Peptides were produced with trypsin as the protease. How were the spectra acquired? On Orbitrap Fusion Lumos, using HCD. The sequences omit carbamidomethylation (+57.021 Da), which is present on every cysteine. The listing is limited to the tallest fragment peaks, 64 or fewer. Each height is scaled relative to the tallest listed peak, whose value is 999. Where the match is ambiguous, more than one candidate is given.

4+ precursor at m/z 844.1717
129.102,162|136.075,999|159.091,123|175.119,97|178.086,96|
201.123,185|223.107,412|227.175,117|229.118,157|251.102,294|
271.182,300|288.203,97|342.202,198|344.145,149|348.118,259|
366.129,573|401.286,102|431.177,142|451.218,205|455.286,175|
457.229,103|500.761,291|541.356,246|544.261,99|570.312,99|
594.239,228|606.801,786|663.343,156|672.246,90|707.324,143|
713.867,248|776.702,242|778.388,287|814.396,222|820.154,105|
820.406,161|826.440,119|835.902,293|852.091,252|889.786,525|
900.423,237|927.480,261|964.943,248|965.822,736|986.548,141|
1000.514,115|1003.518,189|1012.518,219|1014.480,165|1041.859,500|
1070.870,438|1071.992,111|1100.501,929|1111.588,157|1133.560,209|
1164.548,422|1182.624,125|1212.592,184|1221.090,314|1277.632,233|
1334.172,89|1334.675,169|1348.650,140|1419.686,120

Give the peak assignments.
136.08 -> immonium Y | 175.12 -> y1 | 201.12 -> DI-CO internal | 223.11 -> a2 | 227.18 -> II internal | 229.12 -> DI internal | 251.10 -> b2 | 271.18 -> y4++ | 342.20 -> IDI internal | 344.15 -> DID internal | 348.12 -> b3-H2O | 366.13 -> b3 | 431.18 -> SDID internal | 455.29 -> IDII internal | 457.23 -> DIDI internal | 500.76 -> y8++ | 541.36 -> y4 | 594.24 -> b5 | 606.80 -> y10++ | 663.34 -> y11++ | 672.25 -> PDSEQD internal | 707.32 -> b6 | 713.87 -> y12++ | 776.70 -> y20+++ | 778.39 -> y13++ | 814.40 -> y21+++ | 820.41 -> b7 | 835.90 -> y14++ | 852.09 -> y22+++ | 889.79 -> y23+++ | 900.42 -> y15++ | 927.48 -> y24+++ | 964.94 -> y16++ | 965.82 -> y25+++ | 1000.51 -> y8 | 1003.52 -> y26+++ | 1014.48 -> y17++ | 1041.86 -> y27+++ | 1070.87 -> y28+++ | 1071.99 -> y18++ | 1100.50 -> y19++ | 1164.55 -> y20++ | 1212.59 -> y10 | 1221.09 -> y21++ | 1277.63 -> y22++ | 1334.17 -> y23++ | 1334.68 -> y23++ isotope

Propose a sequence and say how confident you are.
1) YSDIDIILLKGDVEEDETIPDSEQDIRPR: high, 99%

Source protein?
Transportin-1 (TNPO1, Q92973), residues 318 to 346.

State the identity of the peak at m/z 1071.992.
m/z: 1071.992 | Ion: y18++ | Description: the last 18 residues (DVEEDETIPDSEQDIRPR), charge 2+

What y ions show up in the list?
y1, y4, y8, y10, y11, y12, y13, y14, y15, y16, y17, y18, y19, y20, y21, y22, y23, y24, y25, y26, y27 and y28.

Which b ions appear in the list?
b2, b3, b5, b6 and b7.